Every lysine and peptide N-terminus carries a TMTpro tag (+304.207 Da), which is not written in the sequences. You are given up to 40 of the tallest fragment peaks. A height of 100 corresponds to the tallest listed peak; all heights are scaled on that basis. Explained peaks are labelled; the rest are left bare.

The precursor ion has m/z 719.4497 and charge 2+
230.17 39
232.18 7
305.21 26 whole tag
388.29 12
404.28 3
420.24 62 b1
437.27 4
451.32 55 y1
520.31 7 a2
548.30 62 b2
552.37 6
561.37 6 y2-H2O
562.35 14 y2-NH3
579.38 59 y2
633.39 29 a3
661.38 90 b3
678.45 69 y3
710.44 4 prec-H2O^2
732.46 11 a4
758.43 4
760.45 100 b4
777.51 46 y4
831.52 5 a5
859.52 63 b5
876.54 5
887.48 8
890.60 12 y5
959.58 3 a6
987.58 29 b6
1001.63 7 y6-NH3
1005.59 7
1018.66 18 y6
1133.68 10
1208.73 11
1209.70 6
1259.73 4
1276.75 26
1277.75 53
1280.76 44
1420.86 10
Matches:
  DQIVVQK: 99%
Chemical formula: C52[13C]14H114N12[15N]4O18
Matched intensity: 75%
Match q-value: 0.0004
Protein: SH3 and cysteine-rich domain-containing protein 3 (Stac3, Q8BZ71)
Residues: 327-333
Protein's organism: Mus musculus
Neutral mass: 1436.885 Da
Order taken from the database: none

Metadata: Organism(s): Mus musculus. Sample details: strain: C57BL/6J; genotype: wild type; mixed in run: ages 6, 15, 24 and 30 months. Protein cleavage by trypsin. For these measurements the instrument was Orbitrap Fusion Lumos.